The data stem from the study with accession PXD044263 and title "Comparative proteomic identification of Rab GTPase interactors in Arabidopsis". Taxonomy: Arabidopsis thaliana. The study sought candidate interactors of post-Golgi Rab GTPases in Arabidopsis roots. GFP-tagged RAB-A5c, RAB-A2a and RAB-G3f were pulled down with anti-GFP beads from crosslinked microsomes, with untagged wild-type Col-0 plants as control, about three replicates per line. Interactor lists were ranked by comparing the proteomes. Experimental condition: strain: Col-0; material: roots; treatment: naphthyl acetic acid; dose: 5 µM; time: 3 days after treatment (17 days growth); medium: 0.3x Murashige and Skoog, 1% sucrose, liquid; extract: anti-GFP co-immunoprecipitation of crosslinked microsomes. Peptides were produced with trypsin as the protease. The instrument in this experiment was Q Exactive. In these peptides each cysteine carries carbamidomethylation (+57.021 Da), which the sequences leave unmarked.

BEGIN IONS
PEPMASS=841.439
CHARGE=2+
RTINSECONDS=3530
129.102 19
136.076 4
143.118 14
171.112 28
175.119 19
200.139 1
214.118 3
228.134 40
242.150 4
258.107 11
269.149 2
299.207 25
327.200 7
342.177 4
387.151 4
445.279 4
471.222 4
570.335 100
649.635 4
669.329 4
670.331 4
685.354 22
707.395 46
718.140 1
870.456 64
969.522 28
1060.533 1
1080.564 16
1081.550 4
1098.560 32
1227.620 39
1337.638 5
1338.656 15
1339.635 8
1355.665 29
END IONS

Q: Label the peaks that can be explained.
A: y1 = 175.119, y5 = 570.335, y6 = 707.395, y7 = 870.456, y8 = 969.522, y9 = 1098.560, y10 = 1227.620, y11 = 1355.665, b2 = 171.112, b3 = 228.134, b4 = 327.200, y9-H2O = 1080.564, y9-NH3 = 1081.550, y11-NH3 = 1338.656, y11-H2O++ = 669.329, a2 = 143.118, a3 = 200.139, a4 = 299.207, GGV internal = 214.118, QE internal = 258.107, GGVQ internal = 342.177, QEE internal = 387.151, immonium Y = 136.076

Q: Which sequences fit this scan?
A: IGGVQEEVYHPNALR
Probability correct: 99%

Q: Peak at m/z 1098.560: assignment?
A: m/z 1098.560 corresponds to y9, i.e. the last 9 residues (EVYHPNALR), charge 1+.

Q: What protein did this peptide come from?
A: Aquaporin TIP1-2 (TIP1-2, Q41963), residues 8 to 22.

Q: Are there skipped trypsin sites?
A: Zero missed sites.